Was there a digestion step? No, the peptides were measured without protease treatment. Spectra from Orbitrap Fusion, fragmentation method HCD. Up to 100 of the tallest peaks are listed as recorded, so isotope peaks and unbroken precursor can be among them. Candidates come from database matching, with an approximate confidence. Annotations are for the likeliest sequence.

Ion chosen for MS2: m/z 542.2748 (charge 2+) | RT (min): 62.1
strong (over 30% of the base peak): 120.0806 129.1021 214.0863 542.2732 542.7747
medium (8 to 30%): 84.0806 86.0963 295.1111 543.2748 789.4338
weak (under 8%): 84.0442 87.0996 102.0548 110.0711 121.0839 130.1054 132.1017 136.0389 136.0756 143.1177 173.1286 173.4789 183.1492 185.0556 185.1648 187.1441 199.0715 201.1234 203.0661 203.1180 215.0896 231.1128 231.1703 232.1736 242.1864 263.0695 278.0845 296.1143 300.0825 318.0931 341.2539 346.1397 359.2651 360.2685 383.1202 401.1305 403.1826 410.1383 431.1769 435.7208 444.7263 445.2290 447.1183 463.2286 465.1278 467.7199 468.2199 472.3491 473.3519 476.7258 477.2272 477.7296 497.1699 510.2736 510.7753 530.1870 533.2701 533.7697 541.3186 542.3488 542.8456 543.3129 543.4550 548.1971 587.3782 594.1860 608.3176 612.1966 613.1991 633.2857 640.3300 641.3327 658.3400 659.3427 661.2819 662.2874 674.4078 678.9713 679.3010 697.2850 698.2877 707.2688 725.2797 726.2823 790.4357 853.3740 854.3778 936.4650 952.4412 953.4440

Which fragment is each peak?
132.10 -> y1+; 231.17 -> y2+; 359.27 -> y3+; 472.35 -> y4+; 587.38 -> y5+; 674.41 -> y6+; 789.43 -> y7+; 936.47 -> y8+; 295.11 -> b2+; 410.14 -> b3+; 497.17 -> b4+; 612.20 -> b5+; 725.28 -> b6+; 853.37 -> b7+; 952.44 -> b8+; 476.73 -> b8++; 341.25 -> y3-H2O+; 231.11 -> b2-CH4SO+; 346.14 -> b3-CH4SO+; 548.20 -> b5-CH4SO+; 594.19 -> b5-H2O+; 661.28 -> b6-CH4SO+; 707.27 -> b6-H2O+; 467.72 -> b8-H2O++; 697.29 -> a6+; 510.27 -> precursor-CH4SO++; 533.27 -> precursor-H2O++; 542.27 -> precursor++; 300.08 -> int DSD-H2O; 318.09 -> int DSD; 431.18 -> int DSDI; 465.13 -> int M(+15.99)DSD; 84.08 -> K-NH3 immonium; 86.10 -> L/I immonium; 120.08 -> F immonium; 87.10 -> L/I immonium iso1; 121.08 -> F immonium iso1; 232.17 -> y2+ iso1; 296.11 -> b2+ iso1; 360.27 -> y3+ iso1; 468.22 -> b8-H2O++ iso1; 473.35 -> y4+ iso1; 477.23 -> b8++ iso1; 477.73 -> b8++ iso2; 510.78 -> precursor-CH4SO++ iso1; 533.77 -> precursor-H2O++ iso1; 542.77 -> precursor++ iso1; 543.27 -> precursor++ iso2; 613.20 -> b5+ iso1; 662.29 -> b6-CH4SO+ iso1; 698.29 -> a6+ iso1; 726.28 -> b6+ iso1; 790.44 -> y7+ iso1; 854.38 -> b7+ iso1; 953.44 -> b8+ iso1

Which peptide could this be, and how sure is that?
FM(+15.99)DSDIKVL, near certain, 99%

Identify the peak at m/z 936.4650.
m/z 936.4650 is assigned as y8+, that is, the last 8 residues (MDSDIKVL), charge 1+.

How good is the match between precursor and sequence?
The calculated value is m/z 542.2732, and the resulting error is +3.0 ppm.

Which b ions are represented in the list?
b2, b3, b4, b5, b6, b7 and b8.

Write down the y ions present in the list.
y1, y2, y3, y4, y5, y6, y7 and y8.